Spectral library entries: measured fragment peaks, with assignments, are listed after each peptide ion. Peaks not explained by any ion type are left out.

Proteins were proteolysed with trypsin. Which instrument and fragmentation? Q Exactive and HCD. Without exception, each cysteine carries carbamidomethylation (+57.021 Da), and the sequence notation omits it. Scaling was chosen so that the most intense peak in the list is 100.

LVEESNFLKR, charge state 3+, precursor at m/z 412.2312
86.097 100 (immonium L/I)
102.055 6 (immonium E)
120.081 19 (immonium F)
175.119 24 (y1)
185.165 57 (a2)
201.124 13 (internal VE-CO)
213.161 9 (b2)
229.118 5 (internal VE)
231.098 5 (internal EE-CO)
241.082 5 (internal EE-H2O)
259.092 3 (internal EE)
303.214 14 (y2)
382.725 14 (y6^2+)
416.297 13 (y3)
438.241 6 (y7-H2O^2+)
502.762 23 (y8-H2O^2+)
511.766 12 (y8^2+)
563.365 16 (y4)
677.412 3 (y5)
764.445 26 (y6)
893.479 11 (y7)
Estimated confidence: secure, 99%